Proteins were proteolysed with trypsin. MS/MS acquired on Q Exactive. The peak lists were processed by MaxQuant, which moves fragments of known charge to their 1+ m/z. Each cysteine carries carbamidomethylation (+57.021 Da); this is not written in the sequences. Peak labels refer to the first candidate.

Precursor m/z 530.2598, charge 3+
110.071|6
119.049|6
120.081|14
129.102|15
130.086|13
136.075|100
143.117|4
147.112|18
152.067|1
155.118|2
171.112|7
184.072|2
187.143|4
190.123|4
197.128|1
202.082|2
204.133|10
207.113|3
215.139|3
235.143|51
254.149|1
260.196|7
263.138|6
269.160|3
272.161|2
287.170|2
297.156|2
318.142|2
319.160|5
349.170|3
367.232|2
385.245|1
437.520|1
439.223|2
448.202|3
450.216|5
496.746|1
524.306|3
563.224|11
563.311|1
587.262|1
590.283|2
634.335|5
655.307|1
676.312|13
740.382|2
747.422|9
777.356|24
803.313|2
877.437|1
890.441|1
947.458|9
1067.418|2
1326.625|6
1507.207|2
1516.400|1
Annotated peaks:
136.075,Imm-Y
235.143,a2
147.112,y1
129.102,y1-18
120.081,Imm-F
130.086,y1-17
260.196,y2
110.071,Imm-H
263.138,b2
1326.625,y11
524.306,y4
740.382,y6
439.223,y7^2
590.283,y10^2
877.437,y7
655.307,y11-17^2
Ranking:
  YVFSTNHTDTYIK - secure, 99%
Explained intensity: 60%; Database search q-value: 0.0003; Neutral mass: 1587.758 Da; Order not shown by the fragments: Y1-V2, S4-N6, T8-D9, T10-Y11